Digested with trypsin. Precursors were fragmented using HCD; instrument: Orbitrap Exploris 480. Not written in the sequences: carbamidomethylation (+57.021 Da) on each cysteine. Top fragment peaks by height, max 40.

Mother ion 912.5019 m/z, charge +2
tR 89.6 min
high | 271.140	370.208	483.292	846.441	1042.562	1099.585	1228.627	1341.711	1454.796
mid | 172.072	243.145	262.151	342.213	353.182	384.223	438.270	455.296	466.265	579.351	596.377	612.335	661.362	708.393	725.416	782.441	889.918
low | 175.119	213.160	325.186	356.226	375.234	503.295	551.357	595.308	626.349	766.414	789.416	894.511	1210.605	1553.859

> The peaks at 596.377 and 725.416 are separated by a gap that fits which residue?
The two peaks differ by 129.039; this matches glutamate (E), residue mass 129.043.

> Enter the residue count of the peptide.
Length: 18 residues.

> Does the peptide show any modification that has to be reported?
None to report.

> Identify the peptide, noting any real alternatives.
GNVVILEGPVGQSAQISR
P(correct): 0.98

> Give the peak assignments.
ion	m/z
y1+	175.12
y2+	262.15
y3+	375.23
y4+	503.30
y6+	661.36
y7+	789.42
y8+	846.44
y10+	1042.56
y11+	1099.59
y12+	1228.63
y13+	1341.71
y14+	1454.80
y15+	1553.86
b2+	172.07
b3+	271.14
b4+	370.21
b5+	483.29
b6+	596.38
b7+	725.42
b8+	782.44
y12-H2O+	1210.61
b4-NH3+	353.18
b5-NH3+	466.27
b6-NH3+	579.35
b7-NH3+	708.39
a3+	243.15
a4+	342.21
a5+	455.30
VI internal	213.16

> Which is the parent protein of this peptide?
Solute-binding component of ABC transporter (RL1747, Q1MIG8, Rhizobium johnstonii), residues 149 to 166 (other genes whose proteins hold it: 2).

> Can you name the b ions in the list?
b2, b3, b4, b5, b6, b7 and b8.

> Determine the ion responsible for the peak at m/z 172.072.
The peak at m/z 172.072 is the ion b2+, which here means the first 2 residues (GN), charge 1+.